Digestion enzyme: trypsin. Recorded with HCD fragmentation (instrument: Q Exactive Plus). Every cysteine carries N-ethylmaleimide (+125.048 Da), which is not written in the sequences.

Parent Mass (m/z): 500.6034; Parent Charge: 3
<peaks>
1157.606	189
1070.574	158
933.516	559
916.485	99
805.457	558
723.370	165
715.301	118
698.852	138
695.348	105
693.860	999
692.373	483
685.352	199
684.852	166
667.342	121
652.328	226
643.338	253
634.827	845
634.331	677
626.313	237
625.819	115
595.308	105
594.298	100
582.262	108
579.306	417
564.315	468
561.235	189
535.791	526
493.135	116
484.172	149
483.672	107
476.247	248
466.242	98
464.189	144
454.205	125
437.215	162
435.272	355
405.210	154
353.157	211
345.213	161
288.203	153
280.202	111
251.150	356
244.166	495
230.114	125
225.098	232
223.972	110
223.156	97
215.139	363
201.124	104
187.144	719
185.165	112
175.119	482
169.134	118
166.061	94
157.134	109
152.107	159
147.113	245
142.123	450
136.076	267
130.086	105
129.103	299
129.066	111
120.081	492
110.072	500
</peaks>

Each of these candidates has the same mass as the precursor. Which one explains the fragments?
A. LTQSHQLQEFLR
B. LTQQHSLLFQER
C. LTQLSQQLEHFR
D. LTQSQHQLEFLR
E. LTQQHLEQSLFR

Answer: A
Tally of matched b and y ions: 15 for A, 9 for B, 6 for C, 13 for D and 7 for E.

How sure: confident, 99%
Assigned peaks: {"175.12": "y1", "288.20": "y2", "435.27": "y3", "564.32": "y4", "692.37": "y5", "805.46": "y6", "933.52": "y7", "1070.57": "y8", "535.79": "y8++", "1157.61": "y9", "579.31": "y9++", "643.34": "y10++", "693.86": "y11++", "215.14": "b2", "695.35": "b6", "916.49": "y7-NH3", "634.33": "y10-H2O++", "634.83": "y10-NH3++", "684.85": "y11-H2O++", "685.35": "y11-NH3++", "187.14": "a2", "225.10": "SH internal", "230.11": "TQ internal", "353.16": "QSH internal", "454.21": "TQSH internal", "466.24": "SHQL internal", "110.07": "H immonium", "120.08": "F immonium"}